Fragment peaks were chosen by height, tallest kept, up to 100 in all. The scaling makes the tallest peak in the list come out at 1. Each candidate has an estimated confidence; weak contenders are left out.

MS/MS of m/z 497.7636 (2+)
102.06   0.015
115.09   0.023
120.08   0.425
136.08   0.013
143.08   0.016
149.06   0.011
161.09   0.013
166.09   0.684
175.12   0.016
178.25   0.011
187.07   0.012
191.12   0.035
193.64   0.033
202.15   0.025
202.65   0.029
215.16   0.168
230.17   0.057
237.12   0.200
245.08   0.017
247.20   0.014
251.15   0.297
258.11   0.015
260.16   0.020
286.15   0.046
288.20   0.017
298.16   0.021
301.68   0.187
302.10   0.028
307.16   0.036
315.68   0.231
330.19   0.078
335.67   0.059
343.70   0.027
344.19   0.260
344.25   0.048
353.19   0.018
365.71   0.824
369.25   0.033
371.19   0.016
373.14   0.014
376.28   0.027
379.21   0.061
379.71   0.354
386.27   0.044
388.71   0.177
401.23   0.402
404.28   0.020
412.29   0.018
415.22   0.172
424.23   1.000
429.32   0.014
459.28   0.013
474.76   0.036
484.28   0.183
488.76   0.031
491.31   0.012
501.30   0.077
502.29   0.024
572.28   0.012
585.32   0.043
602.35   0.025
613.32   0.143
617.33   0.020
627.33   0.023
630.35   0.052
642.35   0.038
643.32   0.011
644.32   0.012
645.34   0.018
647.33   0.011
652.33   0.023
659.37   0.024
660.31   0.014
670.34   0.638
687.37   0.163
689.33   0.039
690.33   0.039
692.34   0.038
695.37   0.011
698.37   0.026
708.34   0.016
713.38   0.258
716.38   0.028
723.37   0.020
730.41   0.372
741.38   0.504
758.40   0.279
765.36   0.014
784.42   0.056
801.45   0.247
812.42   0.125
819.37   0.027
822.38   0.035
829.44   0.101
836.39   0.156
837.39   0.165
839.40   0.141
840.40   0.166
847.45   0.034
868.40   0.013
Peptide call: [TMT6plex]-RDEGAAF [0.98]
Calculated mass: 993.5082 Da
Share of listed intensity explained: 49%
Cleavages seen: 6 of 6
Taxon: Desulfitobacterium hafniense
Precursor neutral mass: 993.513 Da
Termini: one end was not made by the enzyme
Order taken from the database: none
Peak identities:
| m/z | ion |
|---|---|
| 102.06 | immonium E |
| 115.09 | int AA-CO |
| 120.08 | immonium F |
| 143.08 | int AA |
| 166.09 | y(1) |
| 187.07 | int EG |
| 230.17 | whole tag |
| 237.12 | y(2) |
| 245.08 | int DE |
| 258.11 | int EGA |
| 302.10 | int DEG |
| 335.67 | b(4)-NH3 2+ |
| 344.19 | b(4) 2+ |
| 371.19 | b(5)-NH3 2+ |
| 373.14 | int DEGA |
| 379.71 | b(5) 2+ |
| 386.27 | b(1) |
| 415.22 | b(6) 2+ |
| 484.28 | b(2)-NH3 |
| 488.76 | parent-H2O 2+ |
| 501.30 | b(2) |
| 602.35 | a(3) |
| 613.32 | b(3)-NH3 |
| 630.35 | b(3) |
| 659.37 | a(4) |
| 670.34 | b(4)-NH3 |
| 687.37 | b(4) |
| 730.41 | a(5) |
| 741.38 | b(5)-NH3 |
| 758.40 | b(5) |
| 801.45 | a(6) |
| 812.42 | b(6)-NH3 |
| 829.44 | b(6) |

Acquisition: Organism: Desulfitobacterium hafniense DCB-2. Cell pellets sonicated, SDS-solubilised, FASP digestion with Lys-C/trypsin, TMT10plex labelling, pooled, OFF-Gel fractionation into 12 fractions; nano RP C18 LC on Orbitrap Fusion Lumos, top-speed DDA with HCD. The sample: strain: DCB-2; material: cells; extract: OFF-Gel peptide fraction; fraction: 01. Peptides were generated by digestion with trypsin. Precursors were fragmented using HCD; instrument: Orbitrap Fusion Lumos.